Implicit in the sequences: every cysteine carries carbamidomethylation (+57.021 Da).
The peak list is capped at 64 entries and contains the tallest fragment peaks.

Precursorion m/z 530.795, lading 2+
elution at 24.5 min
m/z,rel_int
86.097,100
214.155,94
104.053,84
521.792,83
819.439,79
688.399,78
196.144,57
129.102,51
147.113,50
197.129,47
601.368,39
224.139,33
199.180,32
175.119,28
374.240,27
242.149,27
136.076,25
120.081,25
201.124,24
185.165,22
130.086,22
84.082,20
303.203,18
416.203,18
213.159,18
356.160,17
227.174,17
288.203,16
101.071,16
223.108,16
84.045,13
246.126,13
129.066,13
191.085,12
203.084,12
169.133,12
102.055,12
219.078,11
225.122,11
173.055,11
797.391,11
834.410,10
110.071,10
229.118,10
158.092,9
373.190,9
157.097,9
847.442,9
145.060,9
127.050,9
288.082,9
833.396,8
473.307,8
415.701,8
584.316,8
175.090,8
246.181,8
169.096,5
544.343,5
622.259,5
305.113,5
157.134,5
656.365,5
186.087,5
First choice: QIMSGAVAGVK 0.99
Formula: C45H81N13O14S | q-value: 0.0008 | Source protein: Myosin heavy chain, muscle (PSYICH_LOCUS1747, A0A9P0CBR1) | Neutral mass: 1059.575 Da | Peptide ends: one end was not made by the enzyme | Order not shown by the fragments: Q1-I2
Annotated peaks:
ion	m/z
y1	147.113
y2	246.181
y3	303.203
y4	374.240
y5	473.307
y6	544.343
y7	601.368
y8	688.399
y9	819.439
b2	242.149
b3	373.190
y1-H2O	129.102
y1-NH3	130.086
b2-H2O	224.139
b2-NH3	225.122
b3-NH3	356.160
b9-H2O	797.391
a1	101.071
a2	214.155
parent-H2O²⁺	521.792
int(SG-H2O)	127.050
int(GA)	129.066
int(SG)	145.060
int(GV)	157.097
int(MS-CO)	191.085
int(MS)	219.078
immonium Q-NH3	84.045
immonium K-NH3	84.082
immonium L/I	86.097
immonium M	104.053

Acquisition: The sample derives from Psylliodes chrysocephalus. The sample: material: whole body, adult females (pool of 4). Protease used: trypsin. Instrument: Q Exactive, HCD.